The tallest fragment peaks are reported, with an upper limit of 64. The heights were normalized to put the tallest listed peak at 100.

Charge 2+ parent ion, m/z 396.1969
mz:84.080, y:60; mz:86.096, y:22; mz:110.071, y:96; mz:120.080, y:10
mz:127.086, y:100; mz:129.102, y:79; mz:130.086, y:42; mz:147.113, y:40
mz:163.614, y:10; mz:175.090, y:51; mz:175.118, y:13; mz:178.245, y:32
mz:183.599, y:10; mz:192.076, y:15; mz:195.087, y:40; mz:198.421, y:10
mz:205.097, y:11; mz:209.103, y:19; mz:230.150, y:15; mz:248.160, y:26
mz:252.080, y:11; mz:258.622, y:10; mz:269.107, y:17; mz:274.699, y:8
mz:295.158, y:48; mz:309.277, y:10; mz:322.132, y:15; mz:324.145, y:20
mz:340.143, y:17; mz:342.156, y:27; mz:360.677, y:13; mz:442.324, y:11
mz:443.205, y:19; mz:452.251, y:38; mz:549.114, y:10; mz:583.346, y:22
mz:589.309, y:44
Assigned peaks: [(84.080, "imm. K-NH3"), (110.071, "imm. H"), (120.080, "imm. F"), (129.102, "y1-H2O"), (130.086, "y1-NH3"), (147.113, "y1"), (175.090, "a2"), (195.087, "internal HG"), (205.097, "internal GF"), (230.150, "y2-H2O"), (248.160, "y2"), (269.107, "internal MH"), (295.158, "y5²⁺"), (322.132, "b3-H2O"), (340.143, "b3"), (342.156, "internal HGF"), (360.677, "y6²⁺"), (443.205, "internal HGFT"), (452.251, "y4"), (589.309, "y5")]
Rank 1: AMHGFTK
Probability correct: 0.98
Modifications: none
Chemical formula: C35H54N10O9S
Calculated monoisotopic mass: 790.3796 Da
Intensity explained: 68%
Bonds covered: 5 of 6
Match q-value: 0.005
Neutral mass: 790.379 Da
Stretches of unproven order: G4-F5

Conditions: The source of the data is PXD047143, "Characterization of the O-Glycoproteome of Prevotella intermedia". Species: Prevotella intermedia ATCC 25611 = DSM 20706. Sample details: strain: ATCC 25611. Enzyme: trypsin. What were the spectra measured on? Orbitrap Fusion Lumos.